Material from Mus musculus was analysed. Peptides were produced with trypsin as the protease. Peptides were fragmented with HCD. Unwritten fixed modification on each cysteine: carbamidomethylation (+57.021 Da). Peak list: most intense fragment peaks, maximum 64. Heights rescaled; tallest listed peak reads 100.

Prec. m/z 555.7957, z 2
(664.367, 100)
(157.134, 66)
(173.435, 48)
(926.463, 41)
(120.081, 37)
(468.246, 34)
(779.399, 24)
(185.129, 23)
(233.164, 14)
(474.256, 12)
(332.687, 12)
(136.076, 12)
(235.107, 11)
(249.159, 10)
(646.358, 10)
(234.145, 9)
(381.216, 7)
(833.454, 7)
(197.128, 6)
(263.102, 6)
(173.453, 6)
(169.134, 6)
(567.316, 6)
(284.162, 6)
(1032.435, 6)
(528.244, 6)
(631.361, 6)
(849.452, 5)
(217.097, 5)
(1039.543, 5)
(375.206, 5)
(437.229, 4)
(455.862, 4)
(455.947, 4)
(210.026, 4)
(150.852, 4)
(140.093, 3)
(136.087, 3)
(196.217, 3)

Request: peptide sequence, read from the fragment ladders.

A neutral mass of 1109.577 Da follows from the precursor at m/z 555.7957 with charge 2+.

y-ion series, C-terminus onward, starting at 19.018 (water plus a proton):
y2 234.145: +215.127 = a gap consistent with K + S
y3 381.216: +147.071 = F
y4 468.246: +87.030 = S
y5 567.316: +99.070 = V
y6 664.367: +97.051 = P
y7 779.399: +115.032 = D
y8 926.463: +147.064 = F
y9 1039.543: +113.080 = L/I
Going from the last y ion to the whole peptide (MH+): 71.04 = A

Reading, N- to C-terminus: ALFDPVSF<gap 215.127> (unresolved stretches are given as masses). L stands for leucine or isoleucine, which have the same mass.

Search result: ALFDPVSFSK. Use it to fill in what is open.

Gap 215.127 -> SK (215.127)
Calculated mass 1109.576 Da; observed 1109.577 Da.

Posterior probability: 0.99
Annotated peaks: imm F (120.081), a2 (157.134), int. PV-CO (169.134), b2 (185.129), int. PV (197.128), int. SF-H2O (217.097), y2 (234.145), int. SF (235.107), int. FD (263.102), y5 2+ (284.162), y6 2+ (332.687), y3 (381.216), y4 (468.246), y5 (567.316), y6-H2O (646.358), y6 (664.367), y7 (779.399), y8 (926.463), y9 (1039.543)